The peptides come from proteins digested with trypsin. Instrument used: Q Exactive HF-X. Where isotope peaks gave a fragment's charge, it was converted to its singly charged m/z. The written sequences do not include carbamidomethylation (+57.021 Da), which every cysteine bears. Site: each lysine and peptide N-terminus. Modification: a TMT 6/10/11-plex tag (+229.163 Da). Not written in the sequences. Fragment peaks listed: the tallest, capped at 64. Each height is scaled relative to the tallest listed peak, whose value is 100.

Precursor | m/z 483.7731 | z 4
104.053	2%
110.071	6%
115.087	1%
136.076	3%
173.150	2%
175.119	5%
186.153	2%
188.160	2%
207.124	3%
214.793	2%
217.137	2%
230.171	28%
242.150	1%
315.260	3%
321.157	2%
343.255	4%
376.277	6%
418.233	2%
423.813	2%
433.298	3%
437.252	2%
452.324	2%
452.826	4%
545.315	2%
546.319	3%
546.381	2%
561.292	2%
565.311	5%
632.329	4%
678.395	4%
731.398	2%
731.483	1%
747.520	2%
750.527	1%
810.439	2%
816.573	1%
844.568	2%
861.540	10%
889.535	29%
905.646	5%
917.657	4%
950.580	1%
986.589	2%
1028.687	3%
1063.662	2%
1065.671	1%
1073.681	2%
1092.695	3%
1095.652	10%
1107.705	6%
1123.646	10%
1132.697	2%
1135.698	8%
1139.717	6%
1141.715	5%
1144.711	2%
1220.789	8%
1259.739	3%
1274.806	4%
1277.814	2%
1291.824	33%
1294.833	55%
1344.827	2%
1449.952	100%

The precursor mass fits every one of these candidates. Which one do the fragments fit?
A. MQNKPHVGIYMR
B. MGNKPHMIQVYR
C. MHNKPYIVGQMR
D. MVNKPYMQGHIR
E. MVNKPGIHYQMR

Select B (MGNKPHMIQVYR). Totals of matched b and y ions: 1 for A, 8 for B, 1 for C, 1 for D and 1 for E.

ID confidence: 99%
Peak assignments:
- y1, 175.119
- y3, 437.252
- y4, 565.311
- y5, 678.395
- b2, 418.233
- b4, 889.535
- b5, 986.589
- b6, 1123.646
- y2-NH3, 321.157
- a4, 861.540
- a6, 1095.652
- Imm-M, 104.053
- Imm-H, 110.071
- Imm-Y, 136.076
- intact tag, 230.171